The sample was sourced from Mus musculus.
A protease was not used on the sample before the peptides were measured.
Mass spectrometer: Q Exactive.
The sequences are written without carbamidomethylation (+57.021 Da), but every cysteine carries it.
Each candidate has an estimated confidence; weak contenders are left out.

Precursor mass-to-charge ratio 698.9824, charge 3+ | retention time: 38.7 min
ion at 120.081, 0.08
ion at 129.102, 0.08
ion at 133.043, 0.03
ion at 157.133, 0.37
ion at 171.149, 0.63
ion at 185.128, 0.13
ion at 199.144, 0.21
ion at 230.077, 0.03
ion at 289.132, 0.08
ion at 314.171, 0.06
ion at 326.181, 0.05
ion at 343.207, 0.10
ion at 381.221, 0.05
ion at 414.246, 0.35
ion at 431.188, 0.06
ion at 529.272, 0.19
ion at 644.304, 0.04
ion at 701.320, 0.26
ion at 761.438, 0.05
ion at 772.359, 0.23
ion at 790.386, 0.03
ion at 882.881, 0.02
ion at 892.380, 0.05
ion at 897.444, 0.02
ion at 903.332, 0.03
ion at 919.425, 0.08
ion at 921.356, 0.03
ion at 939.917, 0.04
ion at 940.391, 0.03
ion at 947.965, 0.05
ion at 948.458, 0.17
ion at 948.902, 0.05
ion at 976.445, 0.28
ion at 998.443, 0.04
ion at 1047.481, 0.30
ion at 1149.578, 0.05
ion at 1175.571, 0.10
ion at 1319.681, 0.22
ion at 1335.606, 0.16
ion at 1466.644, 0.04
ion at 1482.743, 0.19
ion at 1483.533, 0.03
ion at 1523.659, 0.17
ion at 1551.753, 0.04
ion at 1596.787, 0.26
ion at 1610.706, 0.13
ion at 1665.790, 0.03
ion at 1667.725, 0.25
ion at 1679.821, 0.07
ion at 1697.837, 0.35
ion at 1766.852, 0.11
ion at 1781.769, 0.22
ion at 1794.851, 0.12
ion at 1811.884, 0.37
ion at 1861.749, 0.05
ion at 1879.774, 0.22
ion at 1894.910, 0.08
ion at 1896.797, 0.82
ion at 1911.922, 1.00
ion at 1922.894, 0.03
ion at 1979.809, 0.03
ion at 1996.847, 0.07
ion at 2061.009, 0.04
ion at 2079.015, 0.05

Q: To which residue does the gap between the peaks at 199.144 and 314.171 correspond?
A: The gap is 115.027, which matches aspartate (D), residue mass 115.027.

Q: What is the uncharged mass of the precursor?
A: Take the m/z, subtract 1.00728, multiply what remains by 3, and you get 2093.925 Da.

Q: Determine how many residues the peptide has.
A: The peptide has 21 residues.

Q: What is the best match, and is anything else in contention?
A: VVDNGSGMCKAGFAGDDAPRA
Est. probability: 99%
Could also be: none

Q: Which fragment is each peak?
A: 120.081 is imm F, 133.043 is imm C(cam), 171.149 is a_2, 199.144 is b_2, 230.077 is int. DN, 289.132 is int. CK, 314.171 is b_3, 326.181 is y_3-NH3, 343.207 is y_3, 414.246 is y_4, 529.272 is y_5, 644.304 is y_6, 701.320 is y_7, 772.359 is y_8, 882.881 is y_18-NH3(2+), 903.332 is b_9-NH3, 919.425 is y_9, 940.391 is y_19-NH3(2+), 948.902 is y_19(2+), 976.445 is y_10, 998.443 is y_20(2+), 1047.481 is y_11, 1175.571 is y_12, 1335.606 is y_13, 1466.644 is y_14, 1523.659 is y_15, 1610.706 is y_16, 1667.725 is y_17, 1781.769 is y_18, 1879.774 is y_19-NH3, 1896.797 is y_19
Probable co-eluting peptide: AITNTNYGICLDSRRSKQ [z=3] - 185.128 is b_2, 761.438 is y_6, 1149.578 is y_9, 1319.681 is y_11, 1482.743 is y_12, 1596.787 is y_13, 1697.837 is y_14, 1811.884 is y_15